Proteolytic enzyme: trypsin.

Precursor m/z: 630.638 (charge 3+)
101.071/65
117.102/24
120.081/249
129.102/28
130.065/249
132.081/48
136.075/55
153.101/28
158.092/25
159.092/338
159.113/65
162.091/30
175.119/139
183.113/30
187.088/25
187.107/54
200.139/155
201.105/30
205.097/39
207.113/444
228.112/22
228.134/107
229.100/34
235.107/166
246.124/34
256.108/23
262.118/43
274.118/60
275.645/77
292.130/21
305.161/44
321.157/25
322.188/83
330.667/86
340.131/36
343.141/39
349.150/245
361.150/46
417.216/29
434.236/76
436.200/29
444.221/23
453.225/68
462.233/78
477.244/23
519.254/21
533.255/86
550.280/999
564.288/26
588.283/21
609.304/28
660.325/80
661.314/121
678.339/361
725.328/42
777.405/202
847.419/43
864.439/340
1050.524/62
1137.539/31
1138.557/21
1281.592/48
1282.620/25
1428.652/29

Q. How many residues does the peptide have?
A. Number of residues: 16.

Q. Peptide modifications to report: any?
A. No, none.

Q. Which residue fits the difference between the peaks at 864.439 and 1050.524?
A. Spacing 186.085 -> tryptophan (W), residue mass 186.079.

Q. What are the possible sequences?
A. SFNIFGSSWSVQPMFR
Probability correct: 99%

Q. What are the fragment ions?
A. {"175.12": "y1", "322.19": "y2", "453.23": "y3", "550.28": "y4", "275.65": "y4(2+)", "678.34": "y5", "777.41": "y6", "864.44": "y7", "1050.52": "y8", "1137.54": "y9", "1281.59": "y11", "235.11": "b2", "349.15": "b3", "462.23": "b4", "609.30": "b5", "158.09": "y1-NH3", "305.16": "y2-NH3", "436.20": "y3-NH3", "533.26": "y4-NH3", "661.31": "y5-NH3", "847.42": "y7-NH3", "444.22": "b4-H2O", "207.11": "a2", "321.16": "a3", "434.24": "a4", "159.11": "int(SV-CO)", "187.11": "int(SV)", "200.14": "int(NI-CO)", "201.11": "int(PM-CO)", "205.10": "int(FG)", "228.13": "int(NI)", "229.10": "int(PM)", "246.12": "int(SW-CO)", "256.11": "int(SW-H2O)", "262.12": "int(FN)", "274.12": "int(SW)", "292.13": "int(FGS)", "343.14": "int(SSW-H2O)", "361.15": "int(SSW)", "101.07": "immonium Q", "120.08": "immonium F", "159.09": "immonium W"}